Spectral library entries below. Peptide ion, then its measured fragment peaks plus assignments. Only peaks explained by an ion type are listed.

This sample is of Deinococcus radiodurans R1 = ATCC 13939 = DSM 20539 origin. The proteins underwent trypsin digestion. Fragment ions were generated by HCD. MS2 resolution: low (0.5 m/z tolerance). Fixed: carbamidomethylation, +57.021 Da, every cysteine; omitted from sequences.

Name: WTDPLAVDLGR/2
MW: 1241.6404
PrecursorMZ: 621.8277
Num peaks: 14
175.2 22 y1
260.2 20 a2
288.2 19 b2
345.3 37 y3
385.2 31 b3-H2O
403.2 25 b3
460.3 18 y4
559.4 35 y5
630.5 28 y6
743.6 26 y7
840.7 100 y8
955.7 71 y9
956.8 27 y9 M+1
1056.8 29 y10
Estimated probability: 0.99

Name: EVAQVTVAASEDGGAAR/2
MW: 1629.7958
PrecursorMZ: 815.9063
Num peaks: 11
229.1 24 b2
299.2 21 y3-H2O
428.2 47 b4
431.1 29 y5
628.3 56 b6
751.6 62 y16++
762.7 46 y8
806.9 28 precursor-H2O++
833.4 53 y9
904.6 91 y10
1104.7 100 y12
Estimated probability: 0.99

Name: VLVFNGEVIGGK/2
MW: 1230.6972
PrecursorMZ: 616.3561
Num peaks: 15
120.1 21 imm F
185.2 100 a2
187.1 20 y2-NH3
213.3 64 b2
261.3 54 y3
312.3 17 b3
374.3 33 y4
473.3 21 y5
659.4 25 y7
773.6 43 y8
774.5 19 y8 M+1
920.6 56 y9
921.6 41 y9 M+1
1019.7 41 y10
1020.6 28 y10 M+1
Estimated probability: 0.99